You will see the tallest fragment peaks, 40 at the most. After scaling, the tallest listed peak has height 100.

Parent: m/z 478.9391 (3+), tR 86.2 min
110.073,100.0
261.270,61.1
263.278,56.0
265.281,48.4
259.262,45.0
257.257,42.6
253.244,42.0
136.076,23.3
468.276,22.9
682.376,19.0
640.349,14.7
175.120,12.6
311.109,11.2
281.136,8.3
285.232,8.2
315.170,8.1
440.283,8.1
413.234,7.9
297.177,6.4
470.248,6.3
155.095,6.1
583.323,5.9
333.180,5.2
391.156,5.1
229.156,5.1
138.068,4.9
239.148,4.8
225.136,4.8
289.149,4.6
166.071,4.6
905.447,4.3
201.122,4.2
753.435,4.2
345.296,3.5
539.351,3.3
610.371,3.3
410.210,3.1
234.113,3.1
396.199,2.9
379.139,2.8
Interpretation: (tmtpro)-YVDLGLGTHR
Confidence: near certain
Other candidates: -
Molecular formula: C58[13C]7H104N16[15N]2O18 | Monoisotopic mass: 1433.7952 Da | Mass error: +0.2 ppm | Intensity explained: 35% | Taxon: Cricetulus griseus | Observed mass: 1433.795 Da | Order not shown by the fragments: V2-D3, G7-H9
Annotated peaks: 110.07: imm H, 136.08: imm Y, 468.28: b1, 682.38: b3, 640.35: y6, 175.12: y1, 440.28: a1, 470.25: y4, 583.32: y5, 753.44: y7, 539.35: a2, 396.20: y3-NH3

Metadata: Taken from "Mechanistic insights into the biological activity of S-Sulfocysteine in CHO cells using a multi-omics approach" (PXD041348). Material from Cricetulus griseus was analysed. Sample details: run type: fraction series; strain: CHO-K1 GS; material: cells; extract: tryptic peptides, high pH reversed-phase fraction; fraction: fraction 3. The protease here was trypsin. The instrument was timsTOF Pro.